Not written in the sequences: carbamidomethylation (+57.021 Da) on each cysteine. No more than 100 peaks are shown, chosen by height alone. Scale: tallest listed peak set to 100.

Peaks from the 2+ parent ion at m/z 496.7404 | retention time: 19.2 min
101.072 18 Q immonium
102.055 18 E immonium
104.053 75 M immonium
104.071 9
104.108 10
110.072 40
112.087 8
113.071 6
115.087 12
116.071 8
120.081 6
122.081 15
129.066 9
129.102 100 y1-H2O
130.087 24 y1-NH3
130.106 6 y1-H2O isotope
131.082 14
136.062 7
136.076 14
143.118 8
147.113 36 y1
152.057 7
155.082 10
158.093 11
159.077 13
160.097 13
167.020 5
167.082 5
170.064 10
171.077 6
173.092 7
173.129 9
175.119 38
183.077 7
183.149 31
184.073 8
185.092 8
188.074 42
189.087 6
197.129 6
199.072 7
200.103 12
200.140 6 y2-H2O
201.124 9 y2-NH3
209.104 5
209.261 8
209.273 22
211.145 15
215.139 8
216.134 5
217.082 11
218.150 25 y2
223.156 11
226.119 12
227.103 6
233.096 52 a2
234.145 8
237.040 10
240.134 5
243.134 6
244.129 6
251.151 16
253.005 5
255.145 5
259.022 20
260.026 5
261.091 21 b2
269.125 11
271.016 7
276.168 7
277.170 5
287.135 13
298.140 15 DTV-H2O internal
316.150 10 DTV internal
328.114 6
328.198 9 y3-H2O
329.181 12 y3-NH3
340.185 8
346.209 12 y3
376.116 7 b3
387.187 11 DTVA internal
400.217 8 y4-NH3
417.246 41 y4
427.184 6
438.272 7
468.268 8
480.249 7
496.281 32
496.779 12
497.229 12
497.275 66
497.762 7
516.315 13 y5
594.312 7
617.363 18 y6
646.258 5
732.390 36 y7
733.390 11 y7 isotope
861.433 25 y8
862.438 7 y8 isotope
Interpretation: MEDTVAQAK (confidence 0.99)
Modified residues: none; Mass error: +1.8 ppm; Intensity explained: 43%; Measured neutral mass: 991.466 Da

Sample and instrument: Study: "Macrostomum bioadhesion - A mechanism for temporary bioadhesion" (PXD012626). Sample organism: Macrostomum lignano. Sample conditions: strain: DV1. The digesting enzyme was trypsin. Tandem mass spectra were obtained on Q Exactive by means of HCD fragmentation.